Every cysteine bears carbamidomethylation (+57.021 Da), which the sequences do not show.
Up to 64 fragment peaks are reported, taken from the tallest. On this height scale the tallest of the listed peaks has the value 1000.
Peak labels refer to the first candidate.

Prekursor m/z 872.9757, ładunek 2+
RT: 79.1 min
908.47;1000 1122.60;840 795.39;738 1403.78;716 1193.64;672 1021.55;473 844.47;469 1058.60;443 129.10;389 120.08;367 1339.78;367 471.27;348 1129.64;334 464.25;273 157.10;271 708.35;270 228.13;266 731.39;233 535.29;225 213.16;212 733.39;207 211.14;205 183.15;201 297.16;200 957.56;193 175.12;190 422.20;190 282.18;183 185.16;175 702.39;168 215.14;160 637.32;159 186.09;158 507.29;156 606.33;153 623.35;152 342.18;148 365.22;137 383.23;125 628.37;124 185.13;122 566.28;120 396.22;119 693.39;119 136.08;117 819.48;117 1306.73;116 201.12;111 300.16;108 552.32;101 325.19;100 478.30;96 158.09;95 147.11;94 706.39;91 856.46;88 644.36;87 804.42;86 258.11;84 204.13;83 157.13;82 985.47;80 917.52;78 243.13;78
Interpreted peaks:
a(2)	129.10
b(2)	157.10
internal LA-CO	157.13
y(1)-NH3	158.09
y(1)	175.12
internal PL-CO	183.15
internal LA	185.13
internal AN	186.09
internal LS	201.12
internal PL	211.14
internal TI	215.14
b(3)	228.13
internal PLA	282.18
internal NPL	325.19
b(4)	342.18
internal PLAT	383.23
internal ANPL	396.22
b(5)-NH3	422.20
b(6)-NH3	535.29
b(6)	552.32
y(4)	566.28
b(7)-NH3	606.33
b(7)	623.35
y(5)	637.32
y(6)-CH4SO	644.36
y(13)-H2O++	693.39
y(13)++	702.39
b(8)-H2O	706.39
y(6)	708.35
y(7)-CH4SO	731.39
y(7)	795.39
b(9)-H2O	819.48
y(16)++	844.47
y(8)	908.47
y(9)-CH4SO	957.56
y(9)	1021.55
y(10)-CH4SO	1058.60
y(10)	1122.60
y(11)-CH4SO	1129.64
y(11)	1193.64
y(12)	1306.73
y(13)-CH4SO	1339.78
y(13)	1403.78
Call: GVANPLATILSAAM[Oxidation]MLR - 0.55; or GVANPLATILSAAMM[Oxidation]LR - 0.45
The site of the modification is ambiguous.
From protein: 3-isopropylmalate dehydrogenase (leuB3, Q0K8H0)
Observed mass: 1743.937 Da

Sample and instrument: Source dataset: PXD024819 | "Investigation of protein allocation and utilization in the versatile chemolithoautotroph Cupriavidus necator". Source organism: Cupriavidus necator H16. The sample: strain: H16 (DSM 428); genome: GCA_000009285.2; material: whole cells; setting: chemostat steady state; medium: minimal medium, ammonium limitation (fructose carbon source); dilution rate: 0.20 per hour. The peptides come from proteins digested with trypsin. The instrument in this experiment was Q Exactive HF; ions were fragmented by HCD.